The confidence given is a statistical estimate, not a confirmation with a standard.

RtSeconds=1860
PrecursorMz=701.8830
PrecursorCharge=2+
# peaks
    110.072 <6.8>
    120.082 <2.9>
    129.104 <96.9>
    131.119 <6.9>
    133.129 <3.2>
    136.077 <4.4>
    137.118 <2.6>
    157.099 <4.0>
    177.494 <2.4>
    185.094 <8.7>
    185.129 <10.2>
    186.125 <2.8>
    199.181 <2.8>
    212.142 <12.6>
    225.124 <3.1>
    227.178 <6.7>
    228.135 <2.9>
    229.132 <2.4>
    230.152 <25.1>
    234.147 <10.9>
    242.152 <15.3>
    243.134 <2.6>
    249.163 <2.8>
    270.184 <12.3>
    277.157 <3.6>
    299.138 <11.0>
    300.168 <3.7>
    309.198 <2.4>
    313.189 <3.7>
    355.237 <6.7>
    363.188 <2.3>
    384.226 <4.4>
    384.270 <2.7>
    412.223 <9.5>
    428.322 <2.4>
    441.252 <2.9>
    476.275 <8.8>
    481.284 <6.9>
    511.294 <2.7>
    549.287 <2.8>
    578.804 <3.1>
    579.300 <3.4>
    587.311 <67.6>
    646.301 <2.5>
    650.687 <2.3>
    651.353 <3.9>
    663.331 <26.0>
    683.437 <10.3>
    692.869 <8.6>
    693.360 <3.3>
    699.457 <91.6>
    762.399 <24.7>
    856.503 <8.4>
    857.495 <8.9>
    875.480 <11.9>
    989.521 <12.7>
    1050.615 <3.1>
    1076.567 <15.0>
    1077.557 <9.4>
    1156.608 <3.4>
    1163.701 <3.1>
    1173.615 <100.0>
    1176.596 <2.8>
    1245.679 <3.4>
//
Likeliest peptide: TKPSNLVNTC(cam)IR - 99%
Mods: carbamidomethylation on C10
Formula: C58H103N19O19S
Precursor error: +8.3 ppm
Intensity explained: 47%
Protein: TRAF family member-associated NF-kappa-B activator (TANK, Q92844)
Protein positions: 309-320
Order not shown by the fragments: T9-R12
Assignments:
157.099 → int PS-CO
185.094 → int PS
212.142 → b2-H2O
228.135 → int NL
230.152 → b2
299.138 → int PSN
309.198 → b3-H2O
313.189 → int KPS
412.223 → int PSNL
441.252 → int NLVN
511.294 → int PSNLV
549.287 → y4
578.804 → y10-NH3^2
579.300 → y10-NH3^2+i
587.311 → y10^2
646.301 → y5-NH3
651.353 → y11^2
663.331 → y5
762.399 → y6
875.480 → y7
989.521 → y8
1076.567 → y9
1173.615 → y10

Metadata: The sample analysed here came from Homo sapiens. Sample details: extract: whole proteome; method: triplex SILAC (light/medium/heavy), basic reversed-phase fractionation, Q Exactive; silac mix: light lenalidomide 1 uM, medium lenalidomide 10 uM, heavy DMSO; fraction: 02. The digestion used trypsin. Fragmentation type: HCD.